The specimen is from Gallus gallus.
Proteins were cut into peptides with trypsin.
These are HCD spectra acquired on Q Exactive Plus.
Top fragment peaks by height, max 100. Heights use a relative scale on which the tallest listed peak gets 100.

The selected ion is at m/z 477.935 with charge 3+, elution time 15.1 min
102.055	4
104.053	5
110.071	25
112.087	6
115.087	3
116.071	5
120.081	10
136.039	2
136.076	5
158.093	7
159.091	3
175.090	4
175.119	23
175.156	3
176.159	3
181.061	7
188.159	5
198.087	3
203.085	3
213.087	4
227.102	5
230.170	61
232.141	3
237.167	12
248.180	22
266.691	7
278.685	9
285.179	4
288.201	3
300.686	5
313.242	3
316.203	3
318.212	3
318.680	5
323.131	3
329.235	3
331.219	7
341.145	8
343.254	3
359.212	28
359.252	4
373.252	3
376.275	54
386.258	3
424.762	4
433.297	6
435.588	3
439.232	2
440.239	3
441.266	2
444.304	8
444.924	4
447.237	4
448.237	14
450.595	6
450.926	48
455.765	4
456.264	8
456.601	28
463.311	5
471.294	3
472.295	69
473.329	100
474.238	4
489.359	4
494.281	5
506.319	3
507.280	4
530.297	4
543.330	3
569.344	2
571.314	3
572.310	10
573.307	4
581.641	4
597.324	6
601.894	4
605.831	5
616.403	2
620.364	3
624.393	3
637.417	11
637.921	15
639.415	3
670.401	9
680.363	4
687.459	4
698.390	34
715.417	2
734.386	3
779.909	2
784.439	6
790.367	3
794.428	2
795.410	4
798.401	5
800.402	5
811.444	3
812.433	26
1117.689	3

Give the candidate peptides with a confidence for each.
(tmt)-ELPENM(ox)PK(tmt)
Match probability: 0.99

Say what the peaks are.
y1	376.275
y2	473.329
y2++	237.167
y3	620.364
b1	359.212
b2	472.295
b3	569.344
b4	698.390
b5	812.433
y1-NH3	359.252
b5-H2O	794.428
b5-NH3	795.410
a1	331.219
a2	444.304
a4	670.401
a5	784.439
precursor-CH4SO+++	456.601
internal PEN	341.145
immonium E	102.055
immonium M	104.053
whole tag	230.170

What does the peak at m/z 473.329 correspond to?
The annotation at m/z 473.329 is y2, which stands for the last 2 residues (PK), charge 1+.

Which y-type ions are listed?
y1, y2 and y3.